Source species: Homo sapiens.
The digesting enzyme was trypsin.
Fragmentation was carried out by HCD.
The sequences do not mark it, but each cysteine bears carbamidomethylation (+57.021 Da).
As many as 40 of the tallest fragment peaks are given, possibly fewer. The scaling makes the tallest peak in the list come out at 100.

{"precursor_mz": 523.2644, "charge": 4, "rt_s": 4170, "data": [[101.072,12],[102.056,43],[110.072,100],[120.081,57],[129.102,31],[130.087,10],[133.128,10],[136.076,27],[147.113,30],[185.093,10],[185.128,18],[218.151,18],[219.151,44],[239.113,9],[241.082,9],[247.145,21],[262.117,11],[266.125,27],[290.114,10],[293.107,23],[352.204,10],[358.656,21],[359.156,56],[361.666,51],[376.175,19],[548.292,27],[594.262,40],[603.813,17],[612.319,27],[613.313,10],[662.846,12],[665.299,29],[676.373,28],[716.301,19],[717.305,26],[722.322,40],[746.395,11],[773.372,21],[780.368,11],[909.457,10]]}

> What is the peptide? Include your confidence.
HQQEAATTQLEQLHQEAK, probability 0.99

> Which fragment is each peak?
imm. Q = 101.072; imm. E = 102.056; imm. H = 110.072; y1-H2O = 129.102; y1-NH3 = 130.087; y1 = 147.113; y2 = 218.151; b4²⁺ = 262.117; b2 = 266.125; b3-H2O = 376.175; y9²⁺ = 548.292; b5 = 594.262; y10-NH3²⁺ = 603.813; y5 = 612.319; y11²⁺ = 662.846; b6 = 665.299

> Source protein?
Centrosome-associated protein CEP250 (CEP250, Q9BV73), residues 701 to 718.